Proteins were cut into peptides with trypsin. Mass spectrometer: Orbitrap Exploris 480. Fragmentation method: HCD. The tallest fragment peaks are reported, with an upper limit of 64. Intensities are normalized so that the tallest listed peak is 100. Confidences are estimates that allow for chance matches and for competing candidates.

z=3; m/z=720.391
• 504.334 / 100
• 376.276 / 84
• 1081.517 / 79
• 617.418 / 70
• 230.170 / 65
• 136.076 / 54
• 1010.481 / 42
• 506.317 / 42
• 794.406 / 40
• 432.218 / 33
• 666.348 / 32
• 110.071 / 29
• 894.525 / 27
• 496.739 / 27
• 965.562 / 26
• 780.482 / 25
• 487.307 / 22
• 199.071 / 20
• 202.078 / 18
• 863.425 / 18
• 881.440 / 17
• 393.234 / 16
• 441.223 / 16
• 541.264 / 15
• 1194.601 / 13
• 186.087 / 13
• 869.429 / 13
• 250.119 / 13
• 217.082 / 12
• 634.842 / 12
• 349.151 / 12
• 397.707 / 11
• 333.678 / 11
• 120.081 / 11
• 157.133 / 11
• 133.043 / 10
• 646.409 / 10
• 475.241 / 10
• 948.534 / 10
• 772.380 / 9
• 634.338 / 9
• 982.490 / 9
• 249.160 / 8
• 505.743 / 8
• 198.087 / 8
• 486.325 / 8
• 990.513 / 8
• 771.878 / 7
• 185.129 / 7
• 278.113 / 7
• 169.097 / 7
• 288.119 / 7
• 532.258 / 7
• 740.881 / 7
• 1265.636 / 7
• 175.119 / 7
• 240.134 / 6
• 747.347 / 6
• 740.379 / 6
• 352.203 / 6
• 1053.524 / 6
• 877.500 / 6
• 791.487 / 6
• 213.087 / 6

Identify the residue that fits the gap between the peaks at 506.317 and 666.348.
The gap comes to 160.031. The residue that fits is cysteine (C) with carbamidomethylation, residue mass 160.031.

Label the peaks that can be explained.
C(cam) immonium = 133.043, Y immonium = 136.076, int. AI-CO = 157.133, int. AI = 185.129, int. AN = 186.087, int. SE-H2O = 199.071, int. SE = 217.082, intact tag = 230.170, int. NY-CO = 250.119, int. NY = 278.113, int. SEA = 288.119, int. ANY = 349.151, y1 = 376.276, b1 = 393.234, y2-H2O = 486.325, y2-NH3 = 487.307, y2 = 504.334, b2 = 506.317, y3 = 617.418, b3 = 666.348, y4 = 780.482, b4 = 794.406, b5-H2O = 863.425, y5-NH3 = 877.500, b5 = 881.440, y5 = 894.525, y6-NH3 = 948.534, y6 = 965.562, a6 = 982.490, b6 = 1010.481, a7 = 1053.524, b7 = 1081.517, b8 = 1194.601, b9 = 1265.636

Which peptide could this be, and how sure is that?
(tmt)-YIC(cam)QSEAIANYLQK(tmt)
Confidence: 0.99